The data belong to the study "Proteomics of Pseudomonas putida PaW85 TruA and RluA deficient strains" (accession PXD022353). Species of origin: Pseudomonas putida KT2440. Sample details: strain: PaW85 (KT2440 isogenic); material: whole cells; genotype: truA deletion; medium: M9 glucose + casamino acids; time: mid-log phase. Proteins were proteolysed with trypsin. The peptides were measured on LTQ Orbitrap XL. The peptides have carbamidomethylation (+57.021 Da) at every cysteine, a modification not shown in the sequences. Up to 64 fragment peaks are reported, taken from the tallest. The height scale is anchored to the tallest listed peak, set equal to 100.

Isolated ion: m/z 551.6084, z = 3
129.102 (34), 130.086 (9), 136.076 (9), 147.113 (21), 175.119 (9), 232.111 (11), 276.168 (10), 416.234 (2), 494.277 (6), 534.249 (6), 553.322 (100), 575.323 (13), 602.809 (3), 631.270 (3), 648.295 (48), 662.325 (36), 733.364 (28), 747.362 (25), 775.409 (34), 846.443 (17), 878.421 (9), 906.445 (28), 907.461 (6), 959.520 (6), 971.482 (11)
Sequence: QRYVDLMVNEETR
Confidence: 99%
Mods: none
Formula: C69H113N21O24S
Precursor mass error: +2.8 ppm
Bonds covered: 7 of 12
Taxon: Pseudomonas putida
Observed mass: 1651.803 Da
Assigned peaks: 136.076 imm Y | 175.119 y1 | 276.168 y2 | 534.249 y4 | 631.270 y5-NH3 | 648.295 y5 | 662.325 b5 | 747.362 y6 | 775.409 b6 | 906.445 b7